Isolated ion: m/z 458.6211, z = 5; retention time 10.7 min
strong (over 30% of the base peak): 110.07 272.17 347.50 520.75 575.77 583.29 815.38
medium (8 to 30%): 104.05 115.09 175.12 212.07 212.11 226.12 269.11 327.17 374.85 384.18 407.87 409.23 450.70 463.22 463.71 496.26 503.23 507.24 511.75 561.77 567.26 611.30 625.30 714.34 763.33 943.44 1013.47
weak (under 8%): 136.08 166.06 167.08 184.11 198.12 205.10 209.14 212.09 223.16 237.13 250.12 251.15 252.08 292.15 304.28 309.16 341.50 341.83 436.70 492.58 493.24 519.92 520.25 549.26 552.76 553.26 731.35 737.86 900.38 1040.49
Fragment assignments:
  175.12 y1
  272.17 y2
  409.23 y3
  496.26 y4
  583.29 y5
  292.15 y5++
  714.34 y6
  815.38 y7
  943.44 y8
  1040.49 y9
  520.75 y9++
  347.50 y9+++
  731.35 y19+++
  212.11 b2
  763.33 b7
  900.38 b8
  450.70 b8++
  1013.47 b9
  507.24 b9++
  575.77 b10++
  384.18 b10+++
  625.30 b11++
  737.86 b13++
  463.22 y8-H2O++
  463.71 y8-NH3++
  511.75 y9-H2O++
  561.77 y10-NH3++
  184.11 a2
  198.12 PQ-CO internal
  209.14 HV-CO internal
  223.16 HI-CO internal
  226.12 PQ internal
  237.13 HV internal
  251.15 HI internal
  309.16 PQT-H2O internal
  327.17 PQT internal
  104.05 imm. M
  110.07 imm. H
  136.08 imm. Y
Possible identities:
  PNYGHGHHIHVPQTMSSHPR: 90%
PTMs: none | Calculated monoisotopic mass: 2288.0770 Da | Precursor error: -3.4 ppm | Share of listed intensity explained: 77% | Protein match: E3 ubiquitin-protein ligase Arkadia (RNF111, Q6ZNA4) | Residues: 781-800 | Protein's organism: Homo sapiens | Observed mass: 2288.069 Da

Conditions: Source species: Homo sapiens. Conditions of this sample: strain: U2OS; material: cells; method: Q Exactive HF; fraction: F6. Fragmentation used: HCD.